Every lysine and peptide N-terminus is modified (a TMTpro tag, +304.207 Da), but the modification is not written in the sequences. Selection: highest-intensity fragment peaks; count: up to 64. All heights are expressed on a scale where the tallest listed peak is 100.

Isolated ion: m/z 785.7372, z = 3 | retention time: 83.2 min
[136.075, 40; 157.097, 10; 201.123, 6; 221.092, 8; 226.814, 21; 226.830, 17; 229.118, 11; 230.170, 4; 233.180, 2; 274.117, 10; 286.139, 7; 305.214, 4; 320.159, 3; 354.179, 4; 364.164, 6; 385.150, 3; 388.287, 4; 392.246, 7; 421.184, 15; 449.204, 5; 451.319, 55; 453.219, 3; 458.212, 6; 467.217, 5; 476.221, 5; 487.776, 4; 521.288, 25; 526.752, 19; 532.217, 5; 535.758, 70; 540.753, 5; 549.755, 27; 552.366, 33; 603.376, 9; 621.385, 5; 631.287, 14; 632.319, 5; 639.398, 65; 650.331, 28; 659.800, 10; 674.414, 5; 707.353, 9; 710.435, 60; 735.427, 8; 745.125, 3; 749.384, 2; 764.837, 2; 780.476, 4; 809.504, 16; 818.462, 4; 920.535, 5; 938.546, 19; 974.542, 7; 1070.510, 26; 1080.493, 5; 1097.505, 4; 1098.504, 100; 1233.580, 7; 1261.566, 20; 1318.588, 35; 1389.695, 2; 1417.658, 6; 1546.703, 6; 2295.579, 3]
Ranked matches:
  SEEGN[-17.0265]FFYGVEVASTK 75%
  another sequence or form 25%
Peak assignments: immonium Y 136.075 | int. GV 157.097 | int. VE-CO 201.123 | int. YG 221.092 | int. VE 229.118 | int. GVE 286.139 | tag ion 305.214 | int. YGV 320.159 | b1 392.246 | int. YGVE 449.204 | y1 451.319 | b2 521.288 | y2 552.366 | y3-H2O 621.385 | b3-H2O 632.319 | y3 639.398 | b3 650.331 | b4 707.353 | y4 710.435 | y5 809.504 | y6-H2O 920.535 | y6 938.546 | a7 1070.510 | b7-H2O 1080.493 | b7 1098.504 | a8 1233.580 | b8 1261.566 | b9 1318.588 | b10 1417.658 | b11 1546.703

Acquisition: Proteins were proteolysed with trypsin. Instrument: Orbitrap Fusion Lumos.